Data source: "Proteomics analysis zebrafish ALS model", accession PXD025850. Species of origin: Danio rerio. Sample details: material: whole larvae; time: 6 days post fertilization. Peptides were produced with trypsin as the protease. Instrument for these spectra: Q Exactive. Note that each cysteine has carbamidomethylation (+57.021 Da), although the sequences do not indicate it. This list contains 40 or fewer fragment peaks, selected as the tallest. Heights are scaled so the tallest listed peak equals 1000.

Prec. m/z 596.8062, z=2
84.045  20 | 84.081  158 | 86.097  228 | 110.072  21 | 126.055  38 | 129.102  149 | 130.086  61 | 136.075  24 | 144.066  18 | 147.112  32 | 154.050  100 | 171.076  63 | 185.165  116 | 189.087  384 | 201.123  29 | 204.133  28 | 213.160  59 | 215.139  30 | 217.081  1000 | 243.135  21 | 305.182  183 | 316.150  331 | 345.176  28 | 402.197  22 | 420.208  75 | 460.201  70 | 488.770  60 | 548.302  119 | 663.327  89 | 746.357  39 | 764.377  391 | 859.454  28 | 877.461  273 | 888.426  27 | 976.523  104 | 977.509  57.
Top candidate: SEVITDKDTGK, probability 99%
Elemental formula: C49H85N13O21
Calculated mass: 1191.5983 Da
Mass error: -0.4 ppm
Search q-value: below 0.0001
Species: Danio rerio
Residues the ladder does not order: S1-E2
Fragment annotation: immonium E-H2O = 84.045, immonium K-NH3 = 84.081, immonium L/I = 86.097, y1-H2O = 129.102, y1-NH3 = 130.086, y1 = 147.112, internal-VI-CO = 185.165, a2 = 189.087, y2 = 204.133, internal-VI = 213.160, internal-IT = 215.139, b2 = 217.081, y3 = 305.182, b3 = 316.150, internal-TDK = 345.176, y4-H2O = 402.197, y4 = 420.208, internal-TDKD = 460.201, y9²⁺ = 488.770, y5 = 548.302, y6 = 663.327, y7 = 764.377, y8-H2O = 859.454, y8 = 877.461, b8 = 888.426, y9 = 976.523